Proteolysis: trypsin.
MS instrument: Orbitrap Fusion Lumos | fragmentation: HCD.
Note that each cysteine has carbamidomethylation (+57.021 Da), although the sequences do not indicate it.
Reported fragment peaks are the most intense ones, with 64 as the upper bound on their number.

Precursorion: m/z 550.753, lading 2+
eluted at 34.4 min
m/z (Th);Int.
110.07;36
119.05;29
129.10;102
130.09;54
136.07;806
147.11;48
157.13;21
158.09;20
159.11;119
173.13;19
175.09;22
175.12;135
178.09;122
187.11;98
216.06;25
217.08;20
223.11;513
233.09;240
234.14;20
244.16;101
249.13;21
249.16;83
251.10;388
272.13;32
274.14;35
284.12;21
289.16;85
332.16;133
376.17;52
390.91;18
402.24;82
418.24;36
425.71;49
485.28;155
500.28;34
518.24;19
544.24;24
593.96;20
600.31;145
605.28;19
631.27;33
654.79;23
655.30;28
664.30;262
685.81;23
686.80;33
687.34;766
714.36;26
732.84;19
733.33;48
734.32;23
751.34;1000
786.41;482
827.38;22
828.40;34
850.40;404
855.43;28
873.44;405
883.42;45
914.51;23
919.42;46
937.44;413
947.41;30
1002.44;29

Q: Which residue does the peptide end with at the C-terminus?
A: R, that is, arginine.

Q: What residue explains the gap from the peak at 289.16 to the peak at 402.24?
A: The separation is 113.08, consistent with leucine or isoleucine (L/I) at residue mass 113.08.

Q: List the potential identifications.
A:
* YSVSDM[Oxidation]INR: very high

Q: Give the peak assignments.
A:
175.12: y1
289.16: y2
402.24: y3
664.30: y5
751.34: y6
376.17: y6²⁺
850.40: y7
425.71: y7²⁺
937.44: y8
251.10: b2
158.09: y1-NH3
272.13: y2-NH3
485.28: y4-CH4SO
600.31: y5-CH4SO
687.34: y6-CH4SO
733.33: y6-H2O
786.41: y7-CH4SO
873.44: y8-CH4SO
919.42: y8-H2O
233.09: b2-H2O
332.16: b3-H2O
223.11: a2
159.11: int SV-CO
187.11: int SV
274.14: int SVS
136.07: Imm-Y

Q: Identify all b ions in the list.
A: b2.

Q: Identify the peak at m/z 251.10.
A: At m/z 251.10: b2, corresponding to the first 2 residues (YS), charge 1+.

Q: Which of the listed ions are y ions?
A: y1, y2, y3, y5, y6, y7 and y8.

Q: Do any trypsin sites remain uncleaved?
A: Missed cleavages: none.